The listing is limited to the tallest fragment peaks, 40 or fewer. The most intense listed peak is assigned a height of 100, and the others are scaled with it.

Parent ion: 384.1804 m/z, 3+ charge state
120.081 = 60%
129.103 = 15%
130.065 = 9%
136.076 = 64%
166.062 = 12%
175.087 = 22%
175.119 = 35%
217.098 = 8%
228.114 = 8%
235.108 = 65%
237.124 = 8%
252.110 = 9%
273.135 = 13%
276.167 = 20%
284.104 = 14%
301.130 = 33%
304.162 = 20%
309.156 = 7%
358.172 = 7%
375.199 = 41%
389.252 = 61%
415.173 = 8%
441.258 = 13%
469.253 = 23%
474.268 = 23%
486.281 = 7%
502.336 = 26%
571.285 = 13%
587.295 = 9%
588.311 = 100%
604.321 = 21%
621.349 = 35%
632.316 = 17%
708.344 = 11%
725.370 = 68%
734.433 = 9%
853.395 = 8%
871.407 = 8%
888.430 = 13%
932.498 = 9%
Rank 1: DFYHNVAER
Confidence: 99%
Other candidates: none found
Mods: none; Calculated mass: 1149.5203 Da; Precursor error: -0.8 ppm; Cleavages seen: 7 of 8; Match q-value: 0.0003; Species: Homo sapiens; Measured neutral mass: 1149.519 Da
What each peak is:
mz,ion
120.081,immonium F
136.076,immonium Y
175.119,y1
235.108,a2
252.110,internal HN
273.135,internal YH-CO
301.130,internal YH
304.162,y2
358.172,y3-NH3
375.199,y3
415.173,internal YHN
474.268,y4
571.285,y5-NH3
588.311,y5
708.344,y6-NH3
725.370,y6
871.407,y7-NH3
888.430,y7

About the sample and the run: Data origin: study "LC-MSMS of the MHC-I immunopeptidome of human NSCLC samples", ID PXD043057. Material from Homo sapiens was analysed. Experimental condition: material: lung tumor tissue; clinical group: non-small cell lung carcinoma; extract: MHC class I immunoprecipitation (W6/32), eluted peptides. No protease step here; the peptides were measured undigested. Instrument for these spectra: orbitrap.